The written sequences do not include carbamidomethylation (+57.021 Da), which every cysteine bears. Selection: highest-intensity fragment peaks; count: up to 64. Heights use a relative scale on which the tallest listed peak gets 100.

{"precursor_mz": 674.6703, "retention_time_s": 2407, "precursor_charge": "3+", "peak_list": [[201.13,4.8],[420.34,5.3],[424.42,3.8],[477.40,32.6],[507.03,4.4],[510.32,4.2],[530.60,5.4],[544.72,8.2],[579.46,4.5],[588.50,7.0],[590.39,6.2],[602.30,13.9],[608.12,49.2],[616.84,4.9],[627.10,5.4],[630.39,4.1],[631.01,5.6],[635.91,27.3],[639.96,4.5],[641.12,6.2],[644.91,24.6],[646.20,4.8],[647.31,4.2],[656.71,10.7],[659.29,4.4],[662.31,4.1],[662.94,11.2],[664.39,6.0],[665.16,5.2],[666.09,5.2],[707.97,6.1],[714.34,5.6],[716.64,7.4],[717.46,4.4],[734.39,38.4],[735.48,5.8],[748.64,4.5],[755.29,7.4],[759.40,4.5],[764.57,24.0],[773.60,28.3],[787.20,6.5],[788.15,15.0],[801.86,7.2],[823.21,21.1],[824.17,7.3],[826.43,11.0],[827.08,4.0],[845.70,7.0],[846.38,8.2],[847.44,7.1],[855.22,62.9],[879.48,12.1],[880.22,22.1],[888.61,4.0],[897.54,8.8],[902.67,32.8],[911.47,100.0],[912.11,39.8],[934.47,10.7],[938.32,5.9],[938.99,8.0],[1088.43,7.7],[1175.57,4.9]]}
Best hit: SIIGYQTHGMSIGSLGSDAK
Chance of being right: 99%
Competing matches: n/a
Mods: none; Molecular formula: C86H140N24O30S; Precursor mass error: +0.1 ppm; Bonds covered: 11 of 19; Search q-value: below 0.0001; Precursor neutral mass: 2020.989 Da; Residues whose order the peaks leave open: S1-I2, Y5-Q6, H8-M10, G13-S14, S17-K20
What each peak is: {"y4": 420.34, "y5": 477.40, "y6": 590.39, "y8": 734.39, "y10": 934.47, "y13^2+": 630.39, "y16^2+": 826.43, "y17^2+": 855.22, "y18^2+": 911.47, "y18^3+": 608.12, "b6": 662.31, "b10": 1088.43, "b10^2+": 544.72, "b11": 1175.57, "b11^2+": 588.50, "b12^2+": 644.91, "b15^2+": 773.60, "b16^2+": 801.86, "y7-H2O": 659.29, "b12-H2O^2+": 635.91, "b15-H2O^2+": 764.57, "y17-NH3^2+ or y17-H2O^2+": 846.38, "b18^2+ or y18-H2O^2+": 902.67, "y8 M+1": 735.48}

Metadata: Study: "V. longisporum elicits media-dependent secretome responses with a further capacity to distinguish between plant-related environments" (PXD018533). Species: Verticillium longisporum. Experimental condition: strain: Vl43; material: culture supernatant (exoproteome); medium: simulated xylem medium; time: 4 days in test medium after 4 days pre-culture. Enzyme used for proteolysis: trypsin. Peptides were fragmented with CID and the spectra were recorded on LTQ Orbitrap Velos. Fragment tolerance: 0.5 m/z.